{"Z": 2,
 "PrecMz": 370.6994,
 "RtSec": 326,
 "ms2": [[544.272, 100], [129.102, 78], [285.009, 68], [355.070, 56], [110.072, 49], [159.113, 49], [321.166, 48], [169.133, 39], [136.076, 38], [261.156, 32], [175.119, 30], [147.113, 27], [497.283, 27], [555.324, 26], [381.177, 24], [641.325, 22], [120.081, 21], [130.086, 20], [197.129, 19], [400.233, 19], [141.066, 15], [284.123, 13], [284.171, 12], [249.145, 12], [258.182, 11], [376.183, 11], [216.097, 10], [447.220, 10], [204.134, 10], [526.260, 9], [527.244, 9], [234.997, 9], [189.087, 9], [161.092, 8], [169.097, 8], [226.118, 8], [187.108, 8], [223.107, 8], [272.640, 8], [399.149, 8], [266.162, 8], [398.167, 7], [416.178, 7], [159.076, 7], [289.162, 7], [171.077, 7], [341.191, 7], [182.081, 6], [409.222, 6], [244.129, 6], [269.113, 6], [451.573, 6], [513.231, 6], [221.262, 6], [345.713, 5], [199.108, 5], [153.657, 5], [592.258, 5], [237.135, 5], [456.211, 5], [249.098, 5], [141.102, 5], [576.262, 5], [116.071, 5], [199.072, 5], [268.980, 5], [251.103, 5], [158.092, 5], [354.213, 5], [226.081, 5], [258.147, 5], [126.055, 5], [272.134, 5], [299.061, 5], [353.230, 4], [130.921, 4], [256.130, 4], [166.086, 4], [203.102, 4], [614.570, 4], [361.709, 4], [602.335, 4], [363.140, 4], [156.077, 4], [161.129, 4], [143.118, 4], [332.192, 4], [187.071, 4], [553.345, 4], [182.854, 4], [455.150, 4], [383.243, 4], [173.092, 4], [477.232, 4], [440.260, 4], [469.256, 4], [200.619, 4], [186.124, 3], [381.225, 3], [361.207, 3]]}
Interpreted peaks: 147.113 -> y1; 261.156 -> y2; 376.183 -> y3; 447.220 -> y4; 544.272 -> y5; 272.640 -> y5 2+; 641.325 -> y6; 321.166 -> y6 2+; 197.129 -> b2; 129.102 -> y1-H2O; 130.086 -> y1-NH3; 244.129 -> y2-NH3; 526.260 -> y5-H2O; 527.244 -> y5-NH3; 169.133 -> a2; 284.123 -> PAD internal; 381.177 -> PPAD internal; 398.167 -> PADN internal
Match: VPPADNK
Est. probability: 99%
Elemental formula: C32H53N9O11
Error: -3.0 ppm
Matched intensity: 38%
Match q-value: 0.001
Protein's organism: Saccharomyces cerevisiae
Order not fixed by the main ion series: none

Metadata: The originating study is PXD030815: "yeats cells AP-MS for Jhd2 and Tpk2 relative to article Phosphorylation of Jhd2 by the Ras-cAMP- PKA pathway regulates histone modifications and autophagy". The sample was prepared from Saccharomyces cerevisiae. Sample details: material: affinity-purified protein complexes from cell lysate; medium: YPD rich medium; time: grown to OD600 1.0; extract: anti-FLAG or IgG bead affinity purification, on-bead trypsin digest. The proteins had been digested by trypsin. Spectra were acquired by HCD fragmentation; the instrument was Q Exactive HF.